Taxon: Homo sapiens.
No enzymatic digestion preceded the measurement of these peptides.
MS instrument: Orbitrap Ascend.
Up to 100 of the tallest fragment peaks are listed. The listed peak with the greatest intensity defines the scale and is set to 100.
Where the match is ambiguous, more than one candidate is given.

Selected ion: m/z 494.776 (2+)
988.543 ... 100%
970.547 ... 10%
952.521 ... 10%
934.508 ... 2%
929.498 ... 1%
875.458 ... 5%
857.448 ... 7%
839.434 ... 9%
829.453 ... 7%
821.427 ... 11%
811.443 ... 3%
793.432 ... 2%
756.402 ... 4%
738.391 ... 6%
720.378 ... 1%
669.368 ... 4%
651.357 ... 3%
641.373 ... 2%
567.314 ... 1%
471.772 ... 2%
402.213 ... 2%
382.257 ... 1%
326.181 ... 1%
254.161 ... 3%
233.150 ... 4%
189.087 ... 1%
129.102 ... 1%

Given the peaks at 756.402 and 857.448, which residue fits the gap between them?
A gap of 101.046 fits threonine (T), residue mass 101.048.

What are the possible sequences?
{"RPKEGTSTL": "99%"}

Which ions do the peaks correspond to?
  988.543 precursor
  839.434 b8-H2O
  829.453 a8
  857.448 b8
  738.391 b7-H2O
  233.150 y2
  756.402 b7
  669.368 b6
  651.357 b6-H2O
  254.161 b2
  641.373 a6
  326.181 b6-H2O^2
  382.257 b3

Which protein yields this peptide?
Sorting nexin-11 (SNX11, Q9Y5W9), residues 236 to 244.

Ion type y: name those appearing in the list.
y2.

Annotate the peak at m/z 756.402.
The ion b7 accounts for m/z 756.402: the first 7 residues (RPKEGTS), charge 1+.